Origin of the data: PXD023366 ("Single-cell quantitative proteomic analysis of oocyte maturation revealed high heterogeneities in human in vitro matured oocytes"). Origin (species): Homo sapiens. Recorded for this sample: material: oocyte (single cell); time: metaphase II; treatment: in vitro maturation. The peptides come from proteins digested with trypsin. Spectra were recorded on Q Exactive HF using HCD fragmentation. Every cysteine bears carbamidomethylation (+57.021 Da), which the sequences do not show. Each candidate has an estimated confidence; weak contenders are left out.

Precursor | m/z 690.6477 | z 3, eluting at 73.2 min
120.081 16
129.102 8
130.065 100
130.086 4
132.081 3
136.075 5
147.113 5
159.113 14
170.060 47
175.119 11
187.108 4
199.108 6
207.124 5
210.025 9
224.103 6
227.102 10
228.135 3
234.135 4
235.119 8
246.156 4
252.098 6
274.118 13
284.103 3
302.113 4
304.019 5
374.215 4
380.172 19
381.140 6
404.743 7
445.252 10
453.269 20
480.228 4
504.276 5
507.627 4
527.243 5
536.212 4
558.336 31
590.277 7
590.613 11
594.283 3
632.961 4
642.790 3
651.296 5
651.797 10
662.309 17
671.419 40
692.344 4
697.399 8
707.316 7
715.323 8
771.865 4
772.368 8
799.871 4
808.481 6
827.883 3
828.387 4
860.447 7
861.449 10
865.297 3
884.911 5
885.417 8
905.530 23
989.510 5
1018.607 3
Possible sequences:
1) DWPELQDDIPHILAQAR plus an iron(III) ion in place of three protons (+52.911 Da), site not determined | 90%
Source protein: NACHT, LRR and PYD domains-containing protein 2 (NLRP2, Q9NX02)
Organism: Homo sapiens
Fragment matches:
- 175.119: y1
- 246.156: y2
- 374.215: y3
- 445.252: y4
- 558.336: y5
- 671.419: y6
- 808.481: y7
- 404.743: y7²⁺
- 905.530: y8
- 453.269: y8²⁺
- 1018.607: y9
- 651.296: y11²⁺
- 715.323: y12²⁺
- 771.865: y13²⁺
- 884.911: y15²⁺
- 590.277: y15³⁺
- 302.113: b2
- 284.103: b2-H2O
- 274.118: a2
- 590.613: y15³⁺ M+1
- 772.368: y13²⁺ M+1
- 885.417: y15²⁺ M+1